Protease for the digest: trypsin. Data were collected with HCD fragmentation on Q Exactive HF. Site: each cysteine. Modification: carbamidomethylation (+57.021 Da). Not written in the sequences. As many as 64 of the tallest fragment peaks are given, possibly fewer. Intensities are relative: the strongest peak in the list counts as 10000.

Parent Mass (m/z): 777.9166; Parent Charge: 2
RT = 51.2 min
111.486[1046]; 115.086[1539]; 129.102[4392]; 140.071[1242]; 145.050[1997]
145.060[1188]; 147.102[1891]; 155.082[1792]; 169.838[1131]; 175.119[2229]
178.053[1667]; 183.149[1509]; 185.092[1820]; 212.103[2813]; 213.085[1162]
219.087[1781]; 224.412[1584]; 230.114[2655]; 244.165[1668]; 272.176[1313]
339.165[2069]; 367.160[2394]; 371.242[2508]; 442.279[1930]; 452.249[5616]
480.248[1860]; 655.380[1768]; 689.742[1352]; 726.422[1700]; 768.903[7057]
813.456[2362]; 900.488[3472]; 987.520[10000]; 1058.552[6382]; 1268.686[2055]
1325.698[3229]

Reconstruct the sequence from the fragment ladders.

Neutral mass 1553.819 Da (precursor m/z 777.9166, 2+).

Take water plus a proton (19.018) as the start and read the y series from the C-terminus:
y1 175.119: +156.101 = R
y3 371.242: +196.123 = a gap consistent with P + V
y4 442.279: +71.037 = A
y? 655.380: +213.101 = a gap consistent with N + V
y? 726.422: +71.042 = A
y? 813.456: +87.034 = S
y? 900.488: +87.032 = S
y? 987.520: +87.032 = S
y? 1058.552: +71.032 = A
y? 1268.686: +210.134 = a gap consistent with L/I + P
y? 1325.698: +57.012 = G
Gap between the last y ion and the whole peptide (MH+): 229.13 = a gap consistent with K + T

These singly charged ions give only part of the sequence: <gap 229.13>G<gap 210.134>ASSSA<gap 213.101>A<gap 196.123>R.

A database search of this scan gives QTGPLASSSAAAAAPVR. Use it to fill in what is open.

QT accounts for the 229.13 gap (calc. 229.106).
PL accounts for the 210.134 gap (calc. 210.137).
AAA accounts for the 213.101 gap (calc. 213.111).
PV accounts for the 196.123 gap (calc. 196.121).
Total: 1553.816 Da calculated, 1553.819 Da from the precursor.

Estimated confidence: confident, 99%
Fragment assignments:
175.12  y1
371.24  y3
442.28  y4
655.38  y7
726.42  y8
813.46  y9
900.49  y10
987.52  y11
1058.55  y12
1268.69  y14
1325.70  y15
230.11  b2
212.10  b2-H2O
213.09  b2-NH3
367.16  b4-NH3
480.25  b5-NH3
768.90  precursor-H2O(2+)
155.08  int(GP)